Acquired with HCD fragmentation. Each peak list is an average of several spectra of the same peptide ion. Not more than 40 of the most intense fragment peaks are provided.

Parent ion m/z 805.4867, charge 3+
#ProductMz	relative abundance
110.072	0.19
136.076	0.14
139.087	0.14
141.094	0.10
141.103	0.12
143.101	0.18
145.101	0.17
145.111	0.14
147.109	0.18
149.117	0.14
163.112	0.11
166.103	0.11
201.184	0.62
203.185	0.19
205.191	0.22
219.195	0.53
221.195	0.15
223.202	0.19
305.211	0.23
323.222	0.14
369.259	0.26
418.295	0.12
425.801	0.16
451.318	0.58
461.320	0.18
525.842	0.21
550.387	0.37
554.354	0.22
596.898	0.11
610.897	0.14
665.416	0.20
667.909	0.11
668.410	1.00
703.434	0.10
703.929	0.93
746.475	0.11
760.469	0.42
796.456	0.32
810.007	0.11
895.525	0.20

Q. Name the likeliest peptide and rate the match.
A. [+304.2054]-K[+304.2054]LAEGLDALVMDVK[+304.2054] - firm, 99%

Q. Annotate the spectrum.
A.
tag ion: 305.211
b1²⁺: 369.259
b2²⁺: 425.801
y1: 451.318
b3²⁺: 461.320
b4²⁺: 525.842
y2: 550.387
b5²⁺: 554.354
b6²⁺: 610.897
y3: 665.416
b7²⁺: 668.410
b8²⁺: 703.929
b9²⁺: 760.469
y4: 796.456
b10²⁺: 810.007
y5: 895.525

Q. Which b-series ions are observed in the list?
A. b1, b2, b3, b4, b5, b6, b7, b8, b9 and b10.

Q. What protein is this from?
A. Thymidine phosphorylase (deoA, P07650), residues 191 to 204.

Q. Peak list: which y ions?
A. y1, y2, y3, y4 and y5.

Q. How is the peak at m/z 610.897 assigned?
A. The ion b6²⁺ accounts for m/z 610.897: the first 6 residues (KLAEGL), charge 2+.